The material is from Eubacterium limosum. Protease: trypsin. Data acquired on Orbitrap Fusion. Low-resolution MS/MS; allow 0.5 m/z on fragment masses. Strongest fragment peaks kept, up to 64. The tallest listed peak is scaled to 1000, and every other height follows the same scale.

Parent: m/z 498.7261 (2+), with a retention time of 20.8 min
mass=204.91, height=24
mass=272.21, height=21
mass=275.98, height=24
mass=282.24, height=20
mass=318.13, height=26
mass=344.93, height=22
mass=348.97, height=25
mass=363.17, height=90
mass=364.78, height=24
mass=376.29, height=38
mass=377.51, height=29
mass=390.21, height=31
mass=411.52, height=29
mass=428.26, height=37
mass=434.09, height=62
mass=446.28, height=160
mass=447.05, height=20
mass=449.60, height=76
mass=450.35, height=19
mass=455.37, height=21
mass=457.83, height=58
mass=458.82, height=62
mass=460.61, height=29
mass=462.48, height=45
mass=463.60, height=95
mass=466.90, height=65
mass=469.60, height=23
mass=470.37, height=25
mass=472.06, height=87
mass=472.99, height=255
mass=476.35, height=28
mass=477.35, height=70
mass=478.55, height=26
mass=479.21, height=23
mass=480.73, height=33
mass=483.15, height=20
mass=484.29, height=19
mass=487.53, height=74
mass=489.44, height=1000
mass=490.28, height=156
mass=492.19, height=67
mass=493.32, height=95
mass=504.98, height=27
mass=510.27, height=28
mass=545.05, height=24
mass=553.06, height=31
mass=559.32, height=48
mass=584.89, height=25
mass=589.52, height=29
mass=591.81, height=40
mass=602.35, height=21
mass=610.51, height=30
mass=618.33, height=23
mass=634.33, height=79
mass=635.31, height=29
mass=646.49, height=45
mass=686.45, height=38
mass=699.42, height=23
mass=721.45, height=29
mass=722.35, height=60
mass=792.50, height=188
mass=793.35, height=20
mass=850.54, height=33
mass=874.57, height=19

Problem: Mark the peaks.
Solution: y5 = 634.33; y6 +S = 721.45; y7 +A = 792.50; b4 = 363.17; y3-H2O = 390.21; precursor-H2O++ = 489.44; y5 iso1 = 635.31; y7 iso1 = 793.35

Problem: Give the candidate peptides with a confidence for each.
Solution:
1) GM[Oxidation]ASPENFK - 99%

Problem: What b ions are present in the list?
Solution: b4.

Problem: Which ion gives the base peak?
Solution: m/z 489.44 is due to precursor-H2O++, that is, the whole peptide after loss of water.

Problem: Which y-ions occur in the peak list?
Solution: y5, y6 and y7.